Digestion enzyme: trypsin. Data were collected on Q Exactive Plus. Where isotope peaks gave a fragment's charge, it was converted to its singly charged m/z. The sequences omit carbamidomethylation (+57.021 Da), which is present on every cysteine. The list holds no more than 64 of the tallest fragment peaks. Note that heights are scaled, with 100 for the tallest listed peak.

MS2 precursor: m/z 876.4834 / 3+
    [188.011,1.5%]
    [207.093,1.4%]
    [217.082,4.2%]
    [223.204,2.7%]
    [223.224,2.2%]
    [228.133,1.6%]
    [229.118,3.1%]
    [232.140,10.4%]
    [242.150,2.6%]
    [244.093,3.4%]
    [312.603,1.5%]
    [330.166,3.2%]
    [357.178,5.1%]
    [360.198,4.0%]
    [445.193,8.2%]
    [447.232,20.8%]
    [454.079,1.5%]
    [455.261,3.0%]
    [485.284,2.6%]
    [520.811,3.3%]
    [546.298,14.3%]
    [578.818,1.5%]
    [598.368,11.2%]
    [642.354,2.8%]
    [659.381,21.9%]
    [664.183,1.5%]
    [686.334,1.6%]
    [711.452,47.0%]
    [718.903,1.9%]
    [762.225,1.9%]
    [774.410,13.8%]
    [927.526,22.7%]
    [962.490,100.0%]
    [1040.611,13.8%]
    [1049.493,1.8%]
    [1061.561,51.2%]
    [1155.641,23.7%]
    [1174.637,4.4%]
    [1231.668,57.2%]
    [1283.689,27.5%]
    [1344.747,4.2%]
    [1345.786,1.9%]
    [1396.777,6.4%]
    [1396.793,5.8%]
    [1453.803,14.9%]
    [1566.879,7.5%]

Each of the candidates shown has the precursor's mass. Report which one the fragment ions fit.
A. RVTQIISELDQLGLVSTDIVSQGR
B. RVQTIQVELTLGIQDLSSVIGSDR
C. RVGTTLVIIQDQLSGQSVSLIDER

Candidate A.

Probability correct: 99%
Peak assignments:
- 962.490: y9
- 1231.668: y12
- 1061.561: y10
- 711.452: b6
- 1283.689: b11
- 1155.641: b10
- 927.526: b8
- 659.381: y6
- 447.232: y4
- 1453.803: b13
- 546.298: y5
- 1040.611: b9
- 774.410: y7
- 598.368: b5
- 232.140: y2
- 445.193: internal SELD
- 1566.879: b14
- 1396.777: b12
- 357.178: internal LDQ
- 1174.637: y11
- 217.082: internal SE
- 1344.747: y13
- 360.198: y3
- 244.093: internal DQ
- 520.811: b9^2+
- 330.166: internal ISE
- 229.118: internal LD
- 455.261: b8-H2O^2+
- 642.354: b11^2+
- 485.284: b4
- 242.150: internal QI
- 578.818: y11-H2O^2+